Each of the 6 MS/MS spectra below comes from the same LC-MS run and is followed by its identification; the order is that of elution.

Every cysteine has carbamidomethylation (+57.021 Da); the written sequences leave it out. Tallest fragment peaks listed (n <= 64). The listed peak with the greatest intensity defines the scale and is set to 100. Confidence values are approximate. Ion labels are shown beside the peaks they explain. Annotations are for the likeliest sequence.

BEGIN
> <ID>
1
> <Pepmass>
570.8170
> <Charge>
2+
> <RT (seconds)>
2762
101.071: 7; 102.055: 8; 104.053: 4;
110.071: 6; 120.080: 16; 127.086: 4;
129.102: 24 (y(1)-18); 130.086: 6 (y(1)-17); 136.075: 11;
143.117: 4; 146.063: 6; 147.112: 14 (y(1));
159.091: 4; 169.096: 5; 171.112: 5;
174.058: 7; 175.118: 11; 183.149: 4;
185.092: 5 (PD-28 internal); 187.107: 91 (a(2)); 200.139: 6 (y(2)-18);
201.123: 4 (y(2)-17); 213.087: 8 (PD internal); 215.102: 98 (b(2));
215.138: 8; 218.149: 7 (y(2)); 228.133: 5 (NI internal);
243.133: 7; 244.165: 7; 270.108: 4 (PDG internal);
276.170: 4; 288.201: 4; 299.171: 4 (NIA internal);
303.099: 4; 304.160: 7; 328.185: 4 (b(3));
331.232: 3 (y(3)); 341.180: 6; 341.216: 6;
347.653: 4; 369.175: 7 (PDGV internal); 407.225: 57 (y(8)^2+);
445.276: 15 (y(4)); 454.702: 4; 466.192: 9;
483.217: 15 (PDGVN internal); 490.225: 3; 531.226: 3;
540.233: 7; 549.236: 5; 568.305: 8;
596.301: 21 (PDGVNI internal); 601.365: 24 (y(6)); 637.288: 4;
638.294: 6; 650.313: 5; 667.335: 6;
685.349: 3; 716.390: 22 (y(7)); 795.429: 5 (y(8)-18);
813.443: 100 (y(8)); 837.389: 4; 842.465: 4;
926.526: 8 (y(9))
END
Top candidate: DVLPDGVNIAK - 99%
Calculated mass: 1139.6186 Da
Bonds covered: 8 of 10
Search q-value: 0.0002

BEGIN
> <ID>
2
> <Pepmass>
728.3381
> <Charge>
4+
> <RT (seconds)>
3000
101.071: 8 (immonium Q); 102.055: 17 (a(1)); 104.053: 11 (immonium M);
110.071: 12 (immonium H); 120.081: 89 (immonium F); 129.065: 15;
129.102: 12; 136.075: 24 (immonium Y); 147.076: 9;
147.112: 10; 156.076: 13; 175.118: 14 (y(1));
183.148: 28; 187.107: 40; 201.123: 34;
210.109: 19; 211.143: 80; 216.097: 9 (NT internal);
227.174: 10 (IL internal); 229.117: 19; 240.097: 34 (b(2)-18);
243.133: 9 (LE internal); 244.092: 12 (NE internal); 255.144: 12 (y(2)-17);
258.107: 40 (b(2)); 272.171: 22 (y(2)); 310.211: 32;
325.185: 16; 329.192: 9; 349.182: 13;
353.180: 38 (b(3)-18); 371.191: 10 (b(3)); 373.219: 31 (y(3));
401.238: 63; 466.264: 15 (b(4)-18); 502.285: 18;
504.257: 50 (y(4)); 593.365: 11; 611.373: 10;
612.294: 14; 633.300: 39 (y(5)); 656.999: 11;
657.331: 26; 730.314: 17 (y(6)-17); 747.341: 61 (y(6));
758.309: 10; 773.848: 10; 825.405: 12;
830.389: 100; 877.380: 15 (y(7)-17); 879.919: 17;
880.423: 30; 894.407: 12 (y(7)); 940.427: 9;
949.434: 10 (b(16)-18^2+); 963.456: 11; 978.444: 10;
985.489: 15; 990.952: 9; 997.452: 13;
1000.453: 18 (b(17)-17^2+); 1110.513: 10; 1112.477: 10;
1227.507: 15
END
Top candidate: EQILEYGTTHHIYNTDTFNEMTPR - 90%
Calculated mass: 2909.3290 Da
Bonds covered: 9 of 23
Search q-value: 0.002

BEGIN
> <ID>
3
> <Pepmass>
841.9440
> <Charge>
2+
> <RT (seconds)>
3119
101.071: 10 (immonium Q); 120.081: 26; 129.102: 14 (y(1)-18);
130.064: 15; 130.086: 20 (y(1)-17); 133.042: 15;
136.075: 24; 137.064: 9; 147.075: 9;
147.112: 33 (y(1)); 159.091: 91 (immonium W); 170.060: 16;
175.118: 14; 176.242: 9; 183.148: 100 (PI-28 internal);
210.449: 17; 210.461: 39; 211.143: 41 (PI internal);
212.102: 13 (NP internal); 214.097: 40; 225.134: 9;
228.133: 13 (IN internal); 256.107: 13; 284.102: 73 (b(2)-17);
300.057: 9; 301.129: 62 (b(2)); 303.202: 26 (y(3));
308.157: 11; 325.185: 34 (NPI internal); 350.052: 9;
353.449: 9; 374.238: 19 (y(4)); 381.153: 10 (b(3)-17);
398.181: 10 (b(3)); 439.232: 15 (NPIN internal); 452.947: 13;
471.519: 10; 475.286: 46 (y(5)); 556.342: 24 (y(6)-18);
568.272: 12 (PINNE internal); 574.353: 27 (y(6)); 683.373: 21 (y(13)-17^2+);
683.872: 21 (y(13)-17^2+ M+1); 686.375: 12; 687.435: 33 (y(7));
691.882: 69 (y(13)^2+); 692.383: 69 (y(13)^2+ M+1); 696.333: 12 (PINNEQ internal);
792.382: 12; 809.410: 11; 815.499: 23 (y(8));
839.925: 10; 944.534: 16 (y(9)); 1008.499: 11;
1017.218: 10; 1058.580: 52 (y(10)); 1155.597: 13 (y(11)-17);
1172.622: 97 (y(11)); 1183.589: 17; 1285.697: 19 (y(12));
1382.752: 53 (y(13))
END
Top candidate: WNPINNEQLVTAGVK - 99%
Calculated mass: 1681.8788 Da
Bonds covered: 12 of 14
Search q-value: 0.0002

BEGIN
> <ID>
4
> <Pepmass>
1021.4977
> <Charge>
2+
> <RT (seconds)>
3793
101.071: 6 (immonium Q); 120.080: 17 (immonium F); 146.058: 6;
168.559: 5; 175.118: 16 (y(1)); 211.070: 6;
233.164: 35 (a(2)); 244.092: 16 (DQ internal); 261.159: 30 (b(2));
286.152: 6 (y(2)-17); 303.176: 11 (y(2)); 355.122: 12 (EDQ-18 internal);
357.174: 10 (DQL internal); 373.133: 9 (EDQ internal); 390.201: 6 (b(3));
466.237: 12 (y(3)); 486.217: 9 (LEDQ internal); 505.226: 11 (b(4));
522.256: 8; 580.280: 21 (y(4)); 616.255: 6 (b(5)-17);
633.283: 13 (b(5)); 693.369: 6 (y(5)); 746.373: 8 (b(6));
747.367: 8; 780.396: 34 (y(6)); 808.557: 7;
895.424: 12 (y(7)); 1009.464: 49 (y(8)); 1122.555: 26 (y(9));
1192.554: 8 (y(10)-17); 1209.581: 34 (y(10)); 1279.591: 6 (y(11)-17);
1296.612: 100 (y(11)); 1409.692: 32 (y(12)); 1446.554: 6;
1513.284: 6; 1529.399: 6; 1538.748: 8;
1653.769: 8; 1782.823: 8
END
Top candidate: FLEDQLSSLNDSLNYQR - 99%
Calculated mass: 2040.9752 Da
Bonds covered: 15 of 16
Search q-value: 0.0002

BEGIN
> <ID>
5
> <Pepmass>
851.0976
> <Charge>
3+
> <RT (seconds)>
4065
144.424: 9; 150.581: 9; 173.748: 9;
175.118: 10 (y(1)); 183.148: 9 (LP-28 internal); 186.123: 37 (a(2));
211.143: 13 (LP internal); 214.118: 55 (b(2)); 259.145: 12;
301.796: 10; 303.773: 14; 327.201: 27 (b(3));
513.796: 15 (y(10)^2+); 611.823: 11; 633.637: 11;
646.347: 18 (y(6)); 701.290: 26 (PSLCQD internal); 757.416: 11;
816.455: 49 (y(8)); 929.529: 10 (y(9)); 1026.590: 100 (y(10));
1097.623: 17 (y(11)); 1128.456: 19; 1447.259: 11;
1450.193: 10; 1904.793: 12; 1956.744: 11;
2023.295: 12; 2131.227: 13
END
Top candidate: NVLPSLCQDPSNEAPLGISDAVVR - 90%
Calculated mass: 2550.2748 Da
Bonds covered: 8 of 23
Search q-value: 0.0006

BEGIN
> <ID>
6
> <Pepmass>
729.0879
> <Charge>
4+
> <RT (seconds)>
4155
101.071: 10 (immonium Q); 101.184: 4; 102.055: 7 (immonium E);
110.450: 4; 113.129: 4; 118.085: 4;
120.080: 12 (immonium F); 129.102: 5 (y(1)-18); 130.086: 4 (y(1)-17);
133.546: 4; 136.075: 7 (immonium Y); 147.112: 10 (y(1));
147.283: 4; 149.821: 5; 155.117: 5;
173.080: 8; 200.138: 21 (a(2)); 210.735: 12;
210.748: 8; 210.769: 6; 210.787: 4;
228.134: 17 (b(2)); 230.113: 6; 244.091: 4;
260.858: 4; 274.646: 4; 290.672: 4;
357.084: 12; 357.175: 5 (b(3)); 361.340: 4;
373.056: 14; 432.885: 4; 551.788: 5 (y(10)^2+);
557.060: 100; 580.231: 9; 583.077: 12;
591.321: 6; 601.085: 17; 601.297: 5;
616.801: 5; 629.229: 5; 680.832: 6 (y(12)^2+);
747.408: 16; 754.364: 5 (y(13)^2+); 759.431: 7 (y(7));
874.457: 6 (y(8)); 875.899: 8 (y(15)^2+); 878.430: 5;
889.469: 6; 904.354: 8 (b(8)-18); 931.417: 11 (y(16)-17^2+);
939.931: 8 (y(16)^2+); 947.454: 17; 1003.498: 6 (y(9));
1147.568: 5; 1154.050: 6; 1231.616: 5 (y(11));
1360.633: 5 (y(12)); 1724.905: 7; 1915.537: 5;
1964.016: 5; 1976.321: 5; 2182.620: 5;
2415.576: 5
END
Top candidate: NLEADYDTLQENFEEVEDGKADIQK - 99%
Calculated mass: 2912.3200 Da
Bonds covered: 12 of 24
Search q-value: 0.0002

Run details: Taxonomy: Actinia fragacea. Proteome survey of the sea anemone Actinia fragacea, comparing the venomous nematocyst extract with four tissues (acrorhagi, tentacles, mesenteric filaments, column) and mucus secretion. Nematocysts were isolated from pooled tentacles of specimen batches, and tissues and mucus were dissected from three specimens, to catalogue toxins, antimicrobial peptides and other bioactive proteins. Sample conditions: extract: SDT buffer protein extract, trypsin digest. Proteins were cut into peptides with trypsin. These spectra were measured on Q Exactive HF.